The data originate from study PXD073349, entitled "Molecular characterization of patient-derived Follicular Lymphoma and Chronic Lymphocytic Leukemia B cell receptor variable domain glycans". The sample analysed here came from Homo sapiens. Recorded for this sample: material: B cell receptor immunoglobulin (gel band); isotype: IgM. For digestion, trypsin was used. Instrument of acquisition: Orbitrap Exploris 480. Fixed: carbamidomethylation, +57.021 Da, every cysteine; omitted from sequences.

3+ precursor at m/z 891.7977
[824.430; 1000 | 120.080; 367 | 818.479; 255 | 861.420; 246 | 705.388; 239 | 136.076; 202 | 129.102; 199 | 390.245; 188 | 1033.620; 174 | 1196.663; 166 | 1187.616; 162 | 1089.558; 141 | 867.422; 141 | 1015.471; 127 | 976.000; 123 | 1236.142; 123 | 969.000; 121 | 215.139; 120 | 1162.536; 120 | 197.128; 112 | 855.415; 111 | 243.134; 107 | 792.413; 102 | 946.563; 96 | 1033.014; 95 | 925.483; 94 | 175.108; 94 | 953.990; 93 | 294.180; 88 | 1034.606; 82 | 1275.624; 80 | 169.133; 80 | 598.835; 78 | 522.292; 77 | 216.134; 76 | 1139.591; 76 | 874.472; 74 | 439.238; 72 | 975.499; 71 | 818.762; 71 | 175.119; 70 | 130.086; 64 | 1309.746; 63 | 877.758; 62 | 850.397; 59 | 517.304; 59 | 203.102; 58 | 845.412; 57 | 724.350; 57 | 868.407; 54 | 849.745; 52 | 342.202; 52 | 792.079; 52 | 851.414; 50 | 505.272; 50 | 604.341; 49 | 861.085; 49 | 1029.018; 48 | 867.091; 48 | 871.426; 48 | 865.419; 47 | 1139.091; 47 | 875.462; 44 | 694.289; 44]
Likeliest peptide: TTPPVLDSDGSFFLYSKLTVDKSR - 0.99
Chemical formula: C121H189N29O39
Calculated mass: 2672.3697 Da
Backbone bonds with an ion: 17 of 23
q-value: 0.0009
Annotated peaks: y1 = 175.119, y3 = 390.245, y4 = 505.272, y5 = 604.341, y6 = 705.388, y7 = 818.479, y8 = 946.563, y9^2 = 517.304, y10 = 1196.663, y10^2 = 598.835, y11 = 1309.746, y15^2 = 874.472, y17^2 = 975.499, y18^2 = 1033.014, y19^2 = 1089.558, y20^2 = 1139.091, y21^2 = 1187.616, y21^3 = 792.079, y22^2 = 1236.142, y22^3 = 824.430, b2 = 203.102, b18-H2O^2 = 976.000, a2 = 175.108, int PV-CO = 169.133, int PV = 197.128, int LT = 215.139, int SK = 216.134, int PPV = 294.180, int PPVLD = 522.292, imm. F = 120.080, imm. Y = 136.076, y21^3 M+1 = 792.413, y20^2 M+1 = 1139.591